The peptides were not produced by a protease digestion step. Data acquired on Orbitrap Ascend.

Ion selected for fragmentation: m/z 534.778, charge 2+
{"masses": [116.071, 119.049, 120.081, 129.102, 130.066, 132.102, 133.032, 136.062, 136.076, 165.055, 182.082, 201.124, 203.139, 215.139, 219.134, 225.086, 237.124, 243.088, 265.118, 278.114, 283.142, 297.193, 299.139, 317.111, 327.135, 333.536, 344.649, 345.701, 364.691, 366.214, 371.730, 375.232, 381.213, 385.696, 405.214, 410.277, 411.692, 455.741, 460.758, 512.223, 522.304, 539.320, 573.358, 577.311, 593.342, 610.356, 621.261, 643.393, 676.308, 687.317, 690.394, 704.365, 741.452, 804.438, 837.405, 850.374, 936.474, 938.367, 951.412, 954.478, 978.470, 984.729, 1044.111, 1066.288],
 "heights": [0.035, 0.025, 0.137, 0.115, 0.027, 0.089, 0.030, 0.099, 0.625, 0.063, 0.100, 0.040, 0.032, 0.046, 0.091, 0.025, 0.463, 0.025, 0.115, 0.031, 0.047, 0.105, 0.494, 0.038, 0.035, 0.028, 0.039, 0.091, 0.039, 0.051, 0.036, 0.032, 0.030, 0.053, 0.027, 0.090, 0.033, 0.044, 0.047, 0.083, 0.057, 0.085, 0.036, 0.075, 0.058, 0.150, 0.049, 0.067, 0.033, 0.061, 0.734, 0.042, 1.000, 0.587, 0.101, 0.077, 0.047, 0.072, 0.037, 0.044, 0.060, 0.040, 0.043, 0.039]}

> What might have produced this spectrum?
  TYNPAFSRL (0.98)

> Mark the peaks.
120.081  imm. F
132.102  y1
136.076  imm. Y
237.124  a2
265.118  b2
278.114  int YN
283.142  int NPA
345.701  y6++
375.232  y3
522.304  y4
593.342  y5
676.308  b6-H2O
690.394  y6
804.438  y7

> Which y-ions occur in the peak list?
y1, y3, y4, y5, y6 and y7.